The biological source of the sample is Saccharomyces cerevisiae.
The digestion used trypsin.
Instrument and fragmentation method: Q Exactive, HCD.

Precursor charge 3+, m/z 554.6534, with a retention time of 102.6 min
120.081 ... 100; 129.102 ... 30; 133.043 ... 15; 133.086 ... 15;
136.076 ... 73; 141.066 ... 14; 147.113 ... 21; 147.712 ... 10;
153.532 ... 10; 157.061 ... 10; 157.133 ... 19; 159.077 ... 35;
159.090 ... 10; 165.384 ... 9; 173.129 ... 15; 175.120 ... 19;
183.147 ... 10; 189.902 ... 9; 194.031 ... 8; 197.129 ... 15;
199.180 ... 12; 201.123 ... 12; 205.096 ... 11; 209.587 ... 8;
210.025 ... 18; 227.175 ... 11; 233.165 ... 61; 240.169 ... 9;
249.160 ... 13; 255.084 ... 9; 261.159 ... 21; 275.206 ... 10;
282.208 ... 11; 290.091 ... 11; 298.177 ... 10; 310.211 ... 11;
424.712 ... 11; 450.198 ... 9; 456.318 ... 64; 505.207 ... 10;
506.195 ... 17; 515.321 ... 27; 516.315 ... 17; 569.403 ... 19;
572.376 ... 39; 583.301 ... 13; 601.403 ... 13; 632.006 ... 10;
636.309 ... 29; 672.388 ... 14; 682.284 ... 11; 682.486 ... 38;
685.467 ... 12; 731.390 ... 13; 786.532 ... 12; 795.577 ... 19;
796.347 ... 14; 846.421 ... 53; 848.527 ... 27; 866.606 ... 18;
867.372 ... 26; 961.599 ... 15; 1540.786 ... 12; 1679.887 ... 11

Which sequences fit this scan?
QHAADLC[Carbamidomethyl]AILIPVIK, almost certain

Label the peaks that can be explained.
456.318 -> y4, 682.486 -> y6, 129.102 -> y1-18, 636.309 -> b6, 867.372 -> b8, 147.113 -> y1, 795.577 -> y7, 569.403 -> y5, 866.606 -> y8, 506.195 -> b5-17, 133.043 -> imm(C(cam)), 796.347 -> b7, 310.211 -> internal-IPV

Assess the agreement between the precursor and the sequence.
The calculated m/z is 554.6518, so the error is +3.0 ppm.

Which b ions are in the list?
b6, b7 and b8.

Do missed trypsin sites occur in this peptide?
Zero.